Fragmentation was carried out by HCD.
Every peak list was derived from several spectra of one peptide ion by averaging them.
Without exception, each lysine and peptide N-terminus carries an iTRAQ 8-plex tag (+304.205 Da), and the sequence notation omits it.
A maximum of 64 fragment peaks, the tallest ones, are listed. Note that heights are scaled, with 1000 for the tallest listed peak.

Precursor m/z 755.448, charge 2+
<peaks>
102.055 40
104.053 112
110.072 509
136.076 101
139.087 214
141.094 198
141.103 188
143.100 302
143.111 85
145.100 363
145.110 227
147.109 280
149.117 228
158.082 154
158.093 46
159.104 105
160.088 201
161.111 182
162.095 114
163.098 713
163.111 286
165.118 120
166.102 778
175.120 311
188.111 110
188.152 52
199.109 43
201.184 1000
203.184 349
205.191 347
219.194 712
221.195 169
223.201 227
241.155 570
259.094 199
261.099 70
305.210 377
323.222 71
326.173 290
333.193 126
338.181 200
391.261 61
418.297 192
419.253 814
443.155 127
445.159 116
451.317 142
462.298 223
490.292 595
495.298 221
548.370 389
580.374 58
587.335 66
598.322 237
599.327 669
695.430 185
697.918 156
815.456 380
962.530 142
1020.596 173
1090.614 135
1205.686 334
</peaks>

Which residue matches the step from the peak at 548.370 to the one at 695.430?
gap=147.060; residue=phenylalanine (F); residue mass=147.068

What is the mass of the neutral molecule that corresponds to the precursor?
Result 1508.881 Da; calc: (m/z − 1.00728) × 2.

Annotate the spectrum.
305.21 → tag ion
391.26 → a1
419.25 → b1
462.30 → a2
490.29 → b2
548.37 → y2
587.34 → b3
695.43 → y3
697.92 → b7^2+
815.46 → b5
962.53 → b6
1020.60 → y6

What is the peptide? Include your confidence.
NAPLDFKP, 99%

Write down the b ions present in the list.
b1, b2, b3, b5, b6 and b7.

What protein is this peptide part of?
Tol-Pal system protein TolA (tolA, P19934), residues 414 to 421.

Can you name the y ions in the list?
y2, y3 and y6.